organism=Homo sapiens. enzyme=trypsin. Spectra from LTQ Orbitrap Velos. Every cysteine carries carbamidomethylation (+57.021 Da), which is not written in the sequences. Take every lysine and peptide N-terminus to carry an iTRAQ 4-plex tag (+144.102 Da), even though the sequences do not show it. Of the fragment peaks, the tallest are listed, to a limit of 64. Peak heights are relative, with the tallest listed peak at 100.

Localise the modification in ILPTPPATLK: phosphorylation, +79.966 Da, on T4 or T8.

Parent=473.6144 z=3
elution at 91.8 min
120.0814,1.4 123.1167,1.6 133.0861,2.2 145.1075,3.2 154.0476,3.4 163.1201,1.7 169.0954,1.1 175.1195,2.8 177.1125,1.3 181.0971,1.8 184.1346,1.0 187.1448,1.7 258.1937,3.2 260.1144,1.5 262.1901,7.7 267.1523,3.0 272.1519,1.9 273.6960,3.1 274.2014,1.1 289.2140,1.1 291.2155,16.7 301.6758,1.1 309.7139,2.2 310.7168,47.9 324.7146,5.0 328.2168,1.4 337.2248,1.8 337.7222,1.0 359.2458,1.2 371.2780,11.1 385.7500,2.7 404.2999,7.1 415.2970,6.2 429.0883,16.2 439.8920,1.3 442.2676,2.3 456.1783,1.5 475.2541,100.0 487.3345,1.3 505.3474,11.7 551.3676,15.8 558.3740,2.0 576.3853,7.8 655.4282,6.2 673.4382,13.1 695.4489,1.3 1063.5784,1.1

site: T4 | peptide: ILPT[+79.9663]PPATLK. y3 at 505.3474, y4 at 576.3853 and y5 at 673.4382: consistent with T4, not with T8.

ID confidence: very high
Peak annotations: intact tag 145.1075; b1 258.1937; y1 291.2155; y5-H2O++ 328.2168; y5++ 337.2248; y5++ isotope 337.7222; b2 371.2780; y6++ 385.7500; y2 404.2999; y3-H2O 487.3345; y3 505.3474; b4-H3PO4 551.3676; y4-H2O 558.3740; y4 576.3853; y5-H2O 655.4282; y5 673.4382